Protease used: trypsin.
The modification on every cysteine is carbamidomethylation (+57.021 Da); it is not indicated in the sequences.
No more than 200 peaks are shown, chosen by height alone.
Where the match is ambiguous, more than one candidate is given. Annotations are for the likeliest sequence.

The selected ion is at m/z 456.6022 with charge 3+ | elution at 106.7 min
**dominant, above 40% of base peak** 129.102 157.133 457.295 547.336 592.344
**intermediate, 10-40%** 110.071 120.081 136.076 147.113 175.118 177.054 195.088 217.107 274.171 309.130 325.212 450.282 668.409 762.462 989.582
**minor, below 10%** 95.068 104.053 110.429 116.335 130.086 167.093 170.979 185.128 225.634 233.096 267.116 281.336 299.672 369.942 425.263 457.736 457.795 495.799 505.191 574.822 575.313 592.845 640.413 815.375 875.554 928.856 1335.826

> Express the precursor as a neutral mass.
The expression (m/z − 1.00728) × 3 evaluates to 1366.785 Da.

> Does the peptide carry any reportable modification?
No.

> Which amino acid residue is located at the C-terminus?
It is arginine (R).

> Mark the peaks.
110.071  Imm-H
120.081  Imm-F
157.133  a2
167.093  GH-CO internal
175.118  y1
185.128  b2
195.088  GH internal
274.171  y4++
309.130  GHN internal
450.282  y3
547.336  y4
592.344  y10++
592.845  y10++ isotope
762.462  y6
875.554  y7
989.582  y8

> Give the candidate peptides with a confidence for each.
  AIGHNISKPFKR, 99%

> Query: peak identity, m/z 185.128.
The signal at m/z 185.128 is annotated b2: the first 2 residues (AI), charge 1+.